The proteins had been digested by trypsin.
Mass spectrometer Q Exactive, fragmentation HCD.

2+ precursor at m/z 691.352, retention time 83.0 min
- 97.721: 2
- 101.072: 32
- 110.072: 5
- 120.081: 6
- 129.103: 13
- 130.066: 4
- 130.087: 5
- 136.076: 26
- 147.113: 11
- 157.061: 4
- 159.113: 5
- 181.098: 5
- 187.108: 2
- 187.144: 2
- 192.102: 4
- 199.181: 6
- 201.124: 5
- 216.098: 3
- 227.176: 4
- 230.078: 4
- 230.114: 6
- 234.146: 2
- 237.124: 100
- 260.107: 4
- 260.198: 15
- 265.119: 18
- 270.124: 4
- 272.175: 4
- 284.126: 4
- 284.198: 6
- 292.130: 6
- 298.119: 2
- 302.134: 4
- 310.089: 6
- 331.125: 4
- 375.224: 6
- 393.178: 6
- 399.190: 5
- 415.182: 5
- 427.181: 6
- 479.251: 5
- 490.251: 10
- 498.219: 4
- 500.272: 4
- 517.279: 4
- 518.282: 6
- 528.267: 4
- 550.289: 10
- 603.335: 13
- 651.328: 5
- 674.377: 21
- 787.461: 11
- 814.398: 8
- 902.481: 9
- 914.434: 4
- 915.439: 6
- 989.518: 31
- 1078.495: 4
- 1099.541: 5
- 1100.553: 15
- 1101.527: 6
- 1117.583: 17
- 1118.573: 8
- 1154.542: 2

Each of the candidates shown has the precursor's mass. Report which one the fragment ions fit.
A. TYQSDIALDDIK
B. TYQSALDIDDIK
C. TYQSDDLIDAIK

Option A.

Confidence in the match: 0.99
Peak identities: [(147.113, "y_1"), (260.198, "y_2"), (375.224, "y_3"), (490.251, "y_4"), (603.335, "y_5"), (674.377, "y_6"), (787.461, "y_7"), (902.481, "y_8"), (989.518, "y_9"), (1117.583, "y_10"), (265.119, "b_2"), (393.178, "b_3"), (129.103, "y_1-H2O"), (130.087, "y_1-NH3"), (1100.553, "y_10-NH3"), (550.289, "y_10-H2O^2"), (237.124, "a_2"), (216.098, "internal QS"), (292.130, "internal YQ"), (331.125, "internal QSD"), (415.182, "internal ALDD"), (101.072, "Q immonium"), (136.076, "Y immonium")]